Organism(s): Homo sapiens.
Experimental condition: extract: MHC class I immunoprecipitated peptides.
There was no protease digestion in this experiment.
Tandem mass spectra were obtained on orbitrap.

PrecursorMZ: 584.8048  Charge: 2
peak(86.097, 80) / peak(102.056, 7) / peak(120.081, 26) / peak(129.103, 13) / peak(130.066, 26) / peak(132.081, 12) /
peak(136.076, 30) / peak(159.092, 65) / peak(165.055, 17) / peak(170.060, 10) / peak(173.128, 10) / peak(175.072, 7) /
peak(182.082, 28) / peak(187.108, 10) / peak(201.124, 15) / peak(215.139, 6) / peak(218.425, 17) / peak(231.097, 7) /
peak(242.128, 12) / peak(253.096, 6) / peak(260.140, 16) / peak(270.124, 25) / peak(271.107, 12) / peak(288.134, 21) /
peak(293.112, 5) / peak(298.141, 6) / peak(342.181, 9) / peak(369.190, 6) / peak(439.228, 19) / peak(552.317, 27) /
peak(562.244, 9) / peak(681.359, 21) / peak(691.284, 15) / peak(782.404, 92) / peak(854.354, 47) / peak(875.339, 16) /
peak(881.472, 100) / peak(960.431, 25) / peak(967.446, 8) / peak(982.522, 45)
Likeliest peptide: WTVTEITRY, very high
Modifications: none; Elemental formula: C54H81N13O16; Monoisotopic mass: 1167.5924 Da; Precursor mass error: +2.2 ppm; Bonds covered: 7 of 8; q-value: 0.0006; Source protein: Very-long-chain (3R)-3-hydroxyacyl-CoA dehydratase 1 (HACD1, B0YJ81); Location: 175-183; Species: Homo sapiens
Annotated peaks: 881.472: y7; 782.404: y6; 86.097: imm. L/I; 159.092: imm. W; 982.522: y8; 136.076: imm. Y; 182.082: y1; 552.317: y4; 270.124: b2-18; 681.359: y5; 288.134: b2; 439.228: y3; 260.140: a2; 201.124: internal-TV; 173.128: internal-TV-28; 231.097: internal-TE; 102.056: imm. E; 215.139: internal-IT; 369.190: b3-18